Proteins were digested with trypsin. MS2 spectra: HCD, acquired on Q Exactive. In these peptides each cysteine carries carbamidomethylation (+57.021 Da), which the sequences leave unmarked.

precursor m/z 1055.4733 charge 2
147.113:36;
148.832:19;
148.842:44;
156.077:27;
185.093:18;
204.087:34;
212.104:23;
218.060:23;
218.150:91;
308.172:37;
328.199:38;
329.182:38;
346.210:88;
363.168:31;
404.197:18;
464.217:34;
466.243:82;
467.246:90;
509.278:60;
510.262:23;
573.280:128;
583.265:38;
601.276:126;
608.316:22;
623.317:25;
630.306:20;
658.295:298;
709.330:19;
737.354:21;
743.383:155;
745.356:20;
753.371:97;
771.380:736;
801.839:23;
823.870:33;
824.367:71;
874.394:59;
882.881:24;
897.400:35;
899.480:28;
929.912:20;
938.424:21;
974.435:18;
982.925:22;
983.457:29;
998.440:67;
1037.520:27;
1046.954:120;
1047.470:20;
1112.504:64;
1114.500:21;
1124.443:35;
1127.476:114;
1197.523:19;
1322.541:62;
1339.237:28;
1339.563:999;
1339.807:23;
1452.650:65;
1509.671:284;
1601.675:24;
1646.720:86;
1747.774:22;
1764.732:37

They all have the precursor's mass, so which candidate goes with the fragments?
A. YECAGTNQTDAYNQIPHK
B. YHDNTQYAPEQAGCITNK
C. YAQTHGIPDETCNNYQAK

C fits best. Count of matched b and y ions: 2 for A, 1 for B and 27 for C.

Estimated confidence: confident, 99%
Interpreted peaks:
y1: 147.113
y2: 218.150
int. HGI: 308.172
y3-18: 328.199
y3-17: 329.182
y3: 346.210
b3: 363.168
b4: 464.217
y4: 509.278
a5: 573.280
b5-18: 583.265
b5: 601.276
y5: 623.317
a6: 630.306
b6: 658.295
y6: 737.354
a7: 743.383
b7-18: 753.371
b7: 771.380
y14^2: 823.870
y15^2: 874.394
b15^2: 882.881
y7: 897.400
y16-17^2: 929.912
y16^2: 938.424
b9: 983.457
y8: 998.440
prec-17^2: 1046.954
b10: 1112.504
y9: 1127.476
y11-17: 1322.541
y11: 1339.563
y12: 1452.650
y13: 1509.671
b14: 1601.675
y14: 1646.720
y15: 1747.774
b15: 1764.732